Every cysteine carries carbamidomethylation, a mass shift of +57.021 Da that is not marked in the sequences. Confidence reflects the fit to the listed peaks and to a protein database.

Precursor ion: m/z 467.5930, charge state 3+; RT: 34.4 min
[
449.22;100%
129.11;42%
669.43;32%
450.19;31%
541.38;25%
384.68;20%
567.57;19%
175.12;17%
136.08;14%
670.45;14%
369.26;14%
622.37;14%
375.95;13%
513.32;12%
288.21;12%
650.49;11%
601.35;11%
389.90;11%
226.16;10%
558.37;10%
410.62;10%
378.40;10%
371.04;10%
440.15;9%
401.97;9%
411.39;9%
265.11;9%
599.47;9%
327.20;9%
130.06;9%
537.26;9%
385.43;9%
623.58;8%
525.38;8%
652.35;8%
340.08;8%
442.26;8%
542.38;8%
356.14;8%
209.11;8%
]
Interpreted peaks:
a1: 129.11
y1: 175.12
b3: 327.20
y3: 369.26
y5: 525.38
y6: 622.37
b6: 650.49
Proposed sequence: RGIPPEEPGVPPR 99%
Modified residues: none | Precursor error: -0.0 ppm | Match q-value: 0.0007 | From protein: Protein PRRC2A (Prrc2a, Q7TSC1) | Protein's organism: Mus musculus

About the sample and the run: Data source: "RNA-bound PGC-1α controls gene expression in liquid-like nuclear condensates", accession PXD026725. The sample material stems from Mus musculus. Protease used: trypsin. The fragment scans are low resolution (about ±0.5 m/z).